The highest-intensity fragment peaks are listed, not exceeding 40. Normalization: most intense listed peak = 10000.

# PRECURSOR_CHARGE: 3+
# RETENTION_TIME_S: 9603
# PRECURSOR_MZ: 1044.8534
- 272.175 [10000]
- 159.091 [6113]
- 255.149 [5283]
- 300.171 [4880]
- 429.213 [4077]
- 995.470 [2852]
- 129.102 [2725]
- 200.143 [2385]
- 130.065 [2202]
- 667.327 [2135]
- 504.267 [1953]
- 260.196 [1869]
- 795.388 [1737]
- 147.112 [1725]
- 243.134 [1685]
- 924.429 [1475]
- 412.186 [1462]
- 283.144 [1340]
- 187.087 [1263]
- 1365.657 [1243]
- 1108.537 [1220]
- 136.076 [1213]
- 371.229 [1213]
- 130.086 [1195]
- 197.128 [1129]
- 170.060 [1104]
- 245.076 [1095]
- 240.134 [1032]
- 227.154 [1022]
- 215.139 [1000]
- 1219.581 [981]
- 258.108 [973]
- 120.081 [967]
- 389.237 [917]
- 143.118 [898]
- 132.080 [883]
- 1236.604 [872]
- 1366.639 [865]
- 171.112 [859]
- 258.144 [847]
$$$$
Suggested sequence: WLELGLADEEKQNQLEQLAEQYDELK (99%)
Modifications: none; Chemical formula: C138H214N34O49; Monoisotopic mass: 3131.5299 Da; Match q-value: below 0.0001; Protein's organism: Proteus mirabilis; Precursor neutral mass: 3131.538 Da
Peak assignments:
ion	m/z
y(1)-18	129.102
y(1)-17	130.086
immonium Y	136.076
int. LG-28	143.118
y(1)	147.112
immonium W	159.091
int. LG	171.112
int. LE-28	215.139
int. EK-18	240.134
int. LE	243.134
int. DE	245.076
int. EQ	258.108
int. EK	258.144
y(2)	260.196
a(2)	272.175
b(2)	300.171
y(3)-18	371.229
y(3)	389.237
b(3)	429.213
y(4)	504.267
y(5)	667.327
y(6)	795.388
y(7)	924.429
y(8)	995.470
y(9)	1108.537
y(10)-17	1219.581
y(10)	1236.604
y(11)	1365.657

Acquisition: Organisms in this study: Candida albicans and Proteus mirabilis HI4320. The sample: strain: HI4320; medium: KBM cell culture medium; treatment: none (unconditioned medium); time: 5 h. Proteolysis was carried out with trypsin. Data were collected on Q Exactive HF.